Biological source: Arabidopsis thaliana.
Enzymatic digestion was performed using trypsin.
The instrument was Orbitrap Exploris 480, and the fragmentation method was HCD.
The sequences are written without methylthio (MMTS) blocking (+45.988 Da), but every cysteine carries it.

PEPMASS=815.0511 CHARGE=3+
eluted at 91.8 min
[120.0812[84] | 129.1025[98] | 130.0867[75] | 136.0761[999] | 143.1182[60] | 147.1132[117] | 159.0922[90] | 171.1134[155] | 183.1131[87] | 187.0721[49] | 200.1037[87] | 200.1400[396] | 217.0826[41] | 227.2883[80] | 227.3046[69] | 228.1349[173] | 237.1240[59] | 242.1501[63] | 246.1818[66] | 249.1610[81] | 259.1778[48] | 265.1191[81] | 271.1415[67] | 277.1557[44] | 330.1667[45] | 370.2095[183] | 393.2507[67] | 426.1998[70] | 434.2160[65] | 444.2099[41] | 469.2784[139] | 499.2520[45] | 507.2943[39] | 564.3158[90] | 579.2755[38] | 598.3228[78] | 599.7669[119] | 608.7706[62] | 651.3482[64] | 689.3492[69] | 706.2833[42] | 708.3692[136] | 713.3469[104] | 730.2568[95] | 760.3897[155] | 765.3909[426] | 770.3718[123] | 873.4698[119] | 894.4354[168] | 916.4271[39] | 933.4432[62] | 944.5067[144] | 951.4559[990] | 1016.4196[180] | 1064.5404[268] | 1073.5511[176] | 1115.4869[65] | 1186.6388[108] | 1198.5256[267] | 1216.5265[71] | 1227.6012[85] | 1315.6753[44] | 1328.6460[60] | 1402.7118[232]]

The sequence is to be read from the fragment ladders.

Taking the precursor at m/z 815.0511 with its charge of 3+, we get a neutral mass of 2442.131 Da.

Starting from water plus a proton (19.018), the y series reads from the C-terminus:
y1 147.1132: +128.0954 = K
y2 246.1818: +99.0686 = V
y3 393.2507: +147.0689 = F
y4 507.2943: +114.0436 = N
y5 564.3158: +57.0215 = G
y6 651.3482: +87.0324 = S
y7 708.3692: +57.0210 = G
y8 765.3909: +57.0217 = G
y9 894.4354: +129.0445 = E
y10 951.4559: +57.0205 = G
y11 1064.5404: +113.0845 = L/I
y12 1227.6012: +163.0608 = Y
y13 1328.6460: +101.0448 = T
Spacing between the final y ion and MH+: 1114.49 = a gap, not read here

The b series is read from the N-terminus and starts from a proton (1.007):
b2 171.1134: +170.1061 = possibly A + V, or G + L/I
b3 242.1501: +71.0367 = A
b4 370.2095: +128.0594 = Q
b5 469.2784: +99.0689 = V
b6 598.3228: +129.0444 = E
b7 713.3469: +115.0241 = D
b8 770.3718: +57.0249 = G
b10 1016.4196: +246.0478 = possibly C(+45.99) + P, or D + M
b11 1115.4869: +99.0673 = V
b12 1216.5265: +101.0396 = T

The steps fix [170.1061]AQVEDG[246.0478]VTYLGEGGSGNFVK, where a mass stands for residues that they leave open. L stands for leucine or isoleucine, which have the same mass.

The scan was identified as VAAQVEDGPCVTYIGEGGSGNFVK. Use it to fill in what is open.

170.1061 Da is VA, whose residues add up to 170.106.
246.0478 Da is PC[Methylthio], whose residues add up to 246.050.
Its calculated mass is 2442.120 Da, and the precursor gives 2442.131.

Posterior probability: 99%
Explained peaks: 147.11 (y_1); 246.18 (y_2); 393.25 (y_3); 507.29 (y_4); 564.32 (y_5); 651.35 (y_6); 708.37 (y_7); 765.39 (y_8); 894.44 (y_9); 951.46 (y_10); 1064.54 (y_11); 1227.60 (y_12); 1328.65 (y_13); 171.11 (b_2); 242.15 (b_3); 370.21 (b_4); 469.28 (b_5); 598.32 (b_6); 713.35 (b_7); 770.37 (b_8); 1016.42 (b_10); 1115.49 (b_11); 1216.53 (b_12); 129.10 (y_1-H2O); 130.09 (y_1-NH3); 933.44 (y_10-H2O); 1198.53 (b_12-H2O); 143.12 (a_2); 187.07 (int(GE)); 200.10 (int(AQ)); 200.14 (int(QV-CO)); 228.13 (int(QV)); 237.12 (int(TY-CO)); 249.16 (int(YI-CO)); 265.12 (int(TY)); 271.14 (int(AAQ)); 277.16 (int(YI)); 120.08 (immonium F); 136.08 (immonium Y)